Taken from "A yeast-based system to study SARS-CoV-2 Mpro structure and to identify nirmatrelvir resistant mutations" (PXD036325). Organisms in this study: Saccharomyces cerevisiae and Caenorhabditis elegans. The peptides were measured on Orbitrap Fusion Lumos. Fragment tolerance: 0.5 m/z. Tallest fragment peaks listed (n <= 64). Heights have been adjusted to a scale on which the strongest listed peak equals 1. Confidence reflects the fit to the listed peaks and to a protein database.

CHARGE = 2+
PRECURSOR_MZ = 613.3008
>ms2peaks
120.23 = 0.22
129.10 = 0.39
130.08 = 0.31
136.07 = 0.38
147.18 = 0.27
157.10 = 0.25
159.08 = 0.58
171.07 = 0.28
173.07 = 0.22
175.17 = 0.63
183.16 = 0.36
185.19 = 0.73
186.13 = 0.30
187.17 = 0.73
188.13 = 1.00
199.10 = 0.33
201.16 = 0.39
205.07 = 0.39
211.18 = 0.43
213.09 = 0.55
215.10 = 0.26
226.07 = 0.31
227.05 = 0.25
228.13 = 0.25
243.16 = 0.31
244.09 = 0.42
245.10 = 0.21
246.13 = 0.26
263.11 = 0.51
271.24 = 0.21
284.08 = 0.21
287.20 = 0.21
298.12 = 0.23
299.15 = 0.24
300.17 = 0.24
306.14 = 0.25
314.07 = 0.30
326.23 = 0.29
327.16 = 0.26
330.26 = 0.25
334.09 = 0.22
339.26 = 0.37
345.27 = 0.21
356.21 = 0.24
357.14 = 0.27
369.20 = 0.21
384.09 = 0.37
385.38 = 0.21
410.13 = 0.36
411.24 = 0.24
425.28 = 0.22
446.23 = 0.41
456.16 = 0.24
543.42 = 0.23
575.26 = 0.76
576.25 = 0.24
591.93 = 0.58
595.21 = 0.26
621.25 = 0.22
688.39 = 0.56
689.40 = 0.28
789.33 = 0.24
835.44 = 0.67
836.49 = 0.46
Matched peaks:
175.17	y1 +R
246.13	y2 +A
446.23	y4 +SL
575.26	y5 +E
688.39	y6 +I
835.44	y7 +F
129.10	b2 +GA
244.09	b3 +D
157.10	y1-H2O
226.07	b3-H2O
576.25	y5 isotope
689.40	y6 isotope
836.49	y7 isotope
Candidate: GADM(ox)FIESLAR (99%)
Modifications: oxidation on M4 | Chemical formula: C52H84N14O18S | Precursor error: +5.0 ppm | Matched intensity: 25% | Bonds covered: 8 of 10 | Measured neutral mass: 1224.587 Da